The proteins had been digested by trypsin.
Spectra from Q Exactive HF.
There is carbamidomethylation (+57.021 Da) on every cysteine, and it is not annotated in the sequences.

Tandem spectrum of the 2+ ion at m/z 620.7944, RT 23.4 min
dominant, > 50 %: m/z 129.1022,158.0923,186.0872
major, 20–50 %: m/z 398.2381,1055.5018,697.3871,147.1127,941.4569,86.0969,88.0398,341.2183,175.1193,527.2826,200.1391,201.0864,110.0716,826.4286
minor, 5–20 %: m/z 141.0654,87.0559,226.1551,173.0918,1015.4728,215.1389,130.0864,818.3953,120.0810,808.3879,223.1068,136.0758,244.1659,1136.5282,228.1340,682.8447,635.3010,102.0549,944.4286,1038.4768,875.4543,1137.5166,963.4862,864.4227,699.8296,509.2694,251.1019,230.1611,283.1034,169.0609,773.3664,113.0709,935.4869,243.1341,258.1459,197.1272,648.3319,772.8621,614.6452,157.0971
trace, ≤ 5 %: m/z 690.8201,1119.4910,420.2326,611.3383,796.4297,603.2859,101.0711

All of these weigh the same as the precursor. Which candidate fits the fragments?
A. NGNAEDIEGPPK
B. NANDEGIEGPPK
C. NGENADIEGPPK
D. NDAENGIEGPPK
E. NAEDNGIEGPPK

B, sequence NANDEGIEGPPK. Matched fragment ions of the b and y series: 5 for A, 10 for B, 6 for C, 6 for D and 8 for E.

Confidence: 0.99
Labelled peaks: {"L/I immonium": 86.0969, "a1": 87.0559, "D immonium": 88.0398, "E immonium": 102.0549, "y1-H2O": 129.1022, "y1-NH3": 130.0864, "y1": 147.1127, "a2": 158.0923, "b2-NH3": 169.0609, "b2": 186.0872, "int. IE-CO": 215.1389, "y2-H2O": 226.1551, "int. IE": 243.1341, "y2": 244.1659, "b3-NH3": 283.1034, "y3": 341.2183, "y4": 398.2381, "y5-H2O": 509.2694, "y5": 527.2826, "y7": 697.3871, "y8": 826.4286, "y9": 941.4569, "y10-NH3": 1038.4768, "y10": 1055.5018}